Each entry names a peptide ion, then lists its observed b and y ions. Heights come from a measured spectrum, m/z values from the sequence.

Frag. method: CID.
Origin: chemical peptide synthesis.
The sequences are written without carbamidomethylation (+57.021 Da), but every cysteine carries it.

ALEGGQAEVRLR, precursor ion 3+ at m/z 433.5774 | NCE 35
(557.802, 100) y10²⁺
(493.281, 27) y9²⁺
(185.128, 10) b2
(464.770, 3) y8²⁺
(372.230, 3) y6²⁺
(314.171, 2) b3
(371.193, 1) b4
(614.344, 1) y11²⁺
(272.190, 1) y4²⁺
(336.711, 1) y5²⁺
(428.214, 1) b5
(556.273, 1) b6
(756.352, 1) b8
(444.304, 1) y3
(175.119, 1) y1
(288.203, 1) y2
(627.310, 1) b7

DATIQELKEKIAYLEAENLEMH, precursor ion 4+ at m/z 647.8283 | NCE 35
(873.470, 100) b15²⁺
(808.948, 45) b14²⁺
(908.988, 41) b16²⁺
(909.459, 41) y15²⁺
(725.051, 35) b19³⁺
(1030.522, 28) y17²⁺
(1030.531, 28) b18²⁺
(752.406, 28) b13²⁺
(416.160, 23) y3
(772.329, 20) y6
(973.509, 19) b17²⁺
(529.244, 18) y4
(529.262, 18) b5
(606.328, 16) b16³⁺
(606.642, 16) y15³⁺
(843.367, 15) y7
(422.187, 14) y7²⁺
(582.649, 11) b15³⁺
(801.414, 10) y20³⁺
(670.875, 10) b12²⁺
(287.117, 9) y2
(635.356, 8) b11²⁺
(780.890, 7) y13²⁺
(687.350, 4) y17³⁺
(687.356, 4) b18³⁺
(539.635, 4) b14³⁺
(322.147, 4) y5²⁺
(771.388, 4) b7
(386.668, 3) y6²⁺
(288.119, 3) b3
(767.731, 3) y19³⁺
(768.065, 3) b20³⁺
(972.409, 2) y8
(486.708, 2) y8²⁺
(845.411, 2) y14²⁺
(1028.526, 2) b9
(658.304, 2) b6
(401.203, 2) b4
(716.842, 2) y12²⁺
(966.001, 2) y16²⁺
(811.745, 1) b21³⁺
(1087.073, 1) b19²⁺
(578.814, 1) b10²⁺
(265.126, 1) y4²⁺
(660.300, 1) y11²⁺
(187.071, 1) b2
(423.906, 1) b11³⁺
(520.929, 1) y13³⁺
(501.940, 1) b13³⁺
(624.782, 1) y10²⁺
(450.245, 1) b8²⁺
(514.767, 1) b9²⁺
(649.342, 1) b17³⁺
(386.212, 1) b10³⁺
(1269.705, 1) b11
(1340.742, 1) b12
(1156.621, 1) b10
(1094.551, 1) y18²⁺
(644.336, 1) y16³⁺
(1085.493, 1) y9
(1201.617, 1) y20²⁺
(1237.136, 1) y21²⁺
(1503.805, 1) b13
(643.287, 1) y5
(1616.889, 1) b14

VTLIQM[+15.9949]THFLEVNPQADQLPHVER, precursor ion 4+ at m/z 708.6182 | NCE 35
(878.484, 100) y7
(645.333, 26) y11²⁺
(665.347, 9) b11²⁺
(430.558, 8) y11³⁺
(637.342, 7) y5
(751.889, 5) y13²⁺
(677.013, 5) y17³⁺
(771.903, 5) b13²⁺
(816.410, 5) y14²⁺
(759.708, 5) y19³⁺
(946.487, 3) y16²⁺
(702.355, 2) y12²⁺
(702.385, 2) b6
(544.284, 2) b9²⁺
(544.609, 2) y14³⁺
(427.292, 2) b4
(940.492, 2) b8
(468.572, 2) y12³⁺
(977.491, 1) b17²⁺
(631.327, 1) y16³⁺
(532.778, 1) y9²⁺
(714.881, 1) b12²⁺
(501.595, 1) y13³⁺
(1064.548, 1) y9
(497.259, 1) y8²⁺
(314.207, 1) b3
(555.350, 1) b5
(884.459, 1) b15²⁺
(993.511, 1) y8
(750.426, 1) y6
(1065.540, 1) y18²⁺
(810.414, 1) b21³⁺
(540.289, 1) y4
(886.451, 1) b23³⁺
(319.174, 1) y5²⁺
(403.230, 1) y3
(919.977, 1) b16²⁺
(1041.520, 1) b18²⁺
(820.429, 1) b14²⁺
(304.162, 1) y2
(1329.687, 1) b11
(1087.560, 1) b9
(250.813, 1) y6³⁺
(843.437, 1) b22³⁺
(1428.755, 1) b12
(1200.645, 1) b10
(439.746, 1) y7²⁺
(270.648, 1) y4²⁺
(582.304, 1) y15³⁺
(1289.660, 1) y11
(375.716, 1) y6²⁺
(1542.798, 1) b13
(201.123, 1) b2
(355.521, 1) y9³⁺
(398.207, 1) y10³⁺
(213.119, 1) y5³⁺
(1192.607, 1) y10
(1146.588, 1) b20²⁺
(1366.695, 1) y23²⁺
(1403.703, 1) y12
(293.500, 1) y7³⁺

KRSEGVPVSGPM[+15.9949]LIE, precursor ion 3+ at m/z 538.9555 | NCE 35
(734.403, 100) b14²⁺
(677.861, 52) b13²⁺
(521.264, 7) y4
(261.145, 7) y2
(743.882, 5) y14²⁺
(427.248, 4) b8²⁺
(329.188, 4) b6²⁺
(374.229, 2) y3
(762.370, 2) y7
(470.764, 1) b9²⁺
(675.338, 1) y6
(501.278, 1) b4
(657.368, 1) b6
(958.491, 1) y9
(499.275, 1) b10²⁺
(618.317, 1) y5
(547.801, 1) b11²⁺
(372.235, 1) b3
(285.203, 1) b2
(558.299, 1) b5
(754.421, 1) b7
(861.439, 1) y8
(251.143, 1) b4²⁺
(940.521, 1) b9
(853.489, 1) b8
(997.543, 1) b10
(1057.560, 1) y10
(1094.595, 1) b11
(1114.581, 1) y11
(1241.631, 1) b12
(1243.624, 1) y12

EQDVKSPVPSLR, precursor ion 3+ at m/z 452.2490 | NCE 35
(472.204, 100) b4
(472.288, 100) y4
(236.648, 38) y4²⁺
(375.235, 28) y3
(442.230, 20) b8²⁺
(442.272, 20) y8²⁺
(549.319, 9) y10²⁺
(334.708, 3) y6²⁺
(378.224, 3) y7²⁺
(491.806, 2) y9²⁺
(883.452, 2) b8
(883.536, 2) y8
(392.695, 2) b7²⁺
(668.409, 1) y6
(373.135, 1) b3
(600.299, 1) b5
(288.203, 1) y2
(175.119, 1) y1
(258.108, 1) b2
(755.441, 1) y7
(613.349, 1) y11²⁺
(571.356, 1) y5
(490.756, 1) b9²⁺
(590.814, 1) b11²⁺
(687.331, 1) b6
(286.182, 1) y5²⁺
(344.169, 1) b6²⁺
(188.121, 1) y3²⁺
(784.384, 1) b7